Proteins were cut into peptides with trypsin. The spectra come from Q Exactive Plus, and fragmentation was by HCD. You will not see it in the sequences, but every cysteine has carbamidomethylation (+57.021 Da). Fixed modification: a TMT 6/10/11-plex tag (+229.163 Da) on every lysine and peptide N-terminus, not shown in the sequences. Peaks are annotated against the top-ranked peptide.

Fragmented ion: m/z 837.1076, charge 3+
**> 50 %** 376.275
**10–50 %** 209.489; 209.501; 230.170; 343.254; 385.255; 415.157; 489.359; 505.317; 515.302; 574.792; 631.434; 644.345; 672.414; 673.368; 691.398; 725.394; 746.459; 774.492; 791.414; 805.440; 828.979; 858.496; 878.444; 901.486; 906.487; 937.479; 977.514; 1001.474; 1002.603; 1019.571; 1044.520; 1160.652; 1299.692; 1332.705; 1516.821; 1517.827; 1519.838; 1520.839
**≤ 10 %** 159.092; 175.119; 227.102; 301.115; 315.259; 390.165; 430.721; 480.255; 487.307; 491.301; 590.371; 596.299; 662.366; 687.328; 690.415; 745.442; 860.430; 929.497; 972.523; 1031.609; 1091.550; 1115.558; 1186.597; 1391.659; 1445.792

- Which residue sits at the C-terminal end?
  Lysine (K)

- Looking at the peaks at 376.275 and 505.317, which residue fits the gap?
  Observed difference: 129.042. Matching residue: glutamate (E). Residue mass: 129.043.

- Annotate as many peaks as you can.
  {"y1 +K": 376.275, "y2 +E": 505.317, "y3 +W": 691.398, "y4 +N": 805.440, "y5 +T": 906.487, "y6 +I": 1019.571, "b4": 662.366, "b5 +E": 791.414, "b6 +S": 878.444, "b7 +V": 977.514, "b8 +N": 1091.550, "b12": 1391.659, "y2-H2O": 487.307, "b6-H2O": 860.430, "internal GAGD": 301.115, "immonium W": 159.092, "intact tag": 230.170}

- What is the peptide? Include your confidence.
  VFGEESVNGAGDVITNWEK
Confidence: 99%
Could also be: none found

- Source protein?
  Nucleoside triphosphate pyrophosphohydrolase (mazG, A0ABX6NDI4), residues 100 to 118.

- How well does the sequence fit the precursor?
  With a calculated m/z of 837.1040, the error comes to +4.3 ppm.

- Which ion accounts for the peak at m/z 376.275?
  m/z 376.275 corresponds to y1, i.e. the last residue (K), charge 1+.

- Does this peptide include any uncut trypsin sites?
  No, none.